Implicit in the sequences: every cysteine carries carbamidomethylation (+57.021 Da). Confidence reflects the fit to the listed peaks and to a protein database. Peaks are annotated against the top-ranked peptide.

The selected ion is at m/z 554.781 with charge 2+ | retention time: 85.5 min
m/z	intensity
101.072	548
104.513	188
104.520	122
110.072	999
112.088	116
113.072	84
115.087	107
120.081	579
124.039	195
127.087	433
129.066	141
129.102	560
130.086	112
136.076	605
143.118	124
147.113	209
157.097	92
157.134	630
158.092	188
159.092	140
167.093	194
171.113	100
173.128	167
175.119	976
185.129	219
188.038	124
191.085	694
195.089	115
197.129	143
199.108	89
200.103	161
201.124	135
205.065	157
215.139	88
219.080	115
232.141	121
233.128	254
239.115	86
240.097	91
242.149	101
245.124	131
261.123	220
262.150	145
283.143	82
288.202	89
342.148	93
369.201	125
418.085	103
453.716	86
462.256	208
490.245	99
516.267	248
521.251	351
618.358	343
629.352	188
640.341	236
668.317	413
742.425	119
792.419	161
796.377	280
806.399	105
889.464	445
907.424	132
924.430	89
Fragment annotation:
y1	175.119
a2	157.134
imm F	120.081
imm Q	101.072
y6	668.317
y5	521.251
y7	796.377
y5(2+)	261.123
b2	185.129
y1-NH3	158.092
y2	262.150
y8-NH3	907.424
y2-NH3	245.124
imm R-NH3	112.088
y8	924.430
y8-H2O(2+)	453.716
Proposed peptide: LAQQFGAMSR 99%
PTMs: none
Molecular formula: C47H77N15O14S
Calculated mass: 1107.5495 Da
Source protein: Cyclic diguanylate phosphodiesterase (EAL) domain protein (L490_0939, A0ABR4RHF7)
Protein's organism: Bordetella bronchiseptica
Observed mass: 1107.547 Da
Apparently also in the isolation window: M(ox)APYIFGHR [z=2] - b2 219.080, y3 369.201, y4 516.267, y5 629.352, y6 792.419, y7 889.464

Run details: Origin (species): Bordetella bronchiseptica. Experimental condition: material: cells; medium: Stainer-Scholte medium. For digestion, trypsin was used. Note that the instrument was Q Exactive.